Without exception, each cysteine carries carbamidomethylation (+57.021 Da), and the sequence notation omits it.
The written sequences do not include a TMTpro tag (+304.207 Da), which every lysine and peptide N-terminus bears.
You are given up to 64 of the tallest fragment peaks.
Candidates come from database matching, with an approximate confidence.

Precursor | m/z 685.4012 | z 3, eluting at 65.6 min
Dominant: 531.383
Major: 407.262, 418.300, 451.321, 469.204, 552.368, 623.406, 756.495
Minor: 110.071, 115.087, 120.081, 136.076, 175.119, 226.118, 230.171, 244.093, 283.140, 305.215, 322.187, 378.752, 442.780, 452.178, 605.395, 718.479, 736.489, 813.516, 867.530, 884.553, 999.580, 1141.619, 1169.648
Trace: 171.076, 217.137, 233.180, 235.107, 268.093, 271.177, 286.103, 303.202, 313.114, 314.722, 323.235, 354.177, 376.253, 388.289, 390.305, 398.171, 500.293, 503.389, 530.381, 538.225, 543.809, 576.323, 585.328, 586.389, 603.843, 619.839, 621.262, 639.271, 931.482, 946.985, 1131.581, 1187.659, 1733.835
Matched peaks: 226.118 internal PQ; 244.093 internal GAD; 283.140 internal PQG; 303.202 y3-H2O++; 305.215 intact tag; 354.177 internal PQGA; 390.305 a1+; 418.300 b1+; 451.321 y1+; 469.204 internal PQGAD; 503.389 a2+; 531.383 b2+; 552.368 y2+; 605.395 y3-H2O+; 623.406 y3+; 718.479 y4-H2O+; 736.489 y4+; 756.495 b4+; 813.516 b5+; 867.530 y5+; 884.553 b6+; 999.580 b7+; 1169.648 b9-H2O+; 1187.659 b9+
Best candidate: IIPQGADSTMLATK
Posterior probability: 99%
Modified residues: only the fixed ones
Theoretical neutral mass: 2053.1739 Da
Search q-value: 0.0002
From protein: Nuclear pore complex protein Nup214 (NUP214, P35658)
Position in protein: 1060-1073
Organism: Homo sapiens
Measured neutral mass: 2053.182 Da

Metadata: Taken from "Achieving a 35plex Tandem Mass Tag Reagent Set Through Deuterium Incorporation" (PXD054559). This one is from Homo sapiens. Sample details: material: cells. The proteins were cleaved with trypsin. Fragmentation was carried out by HCD.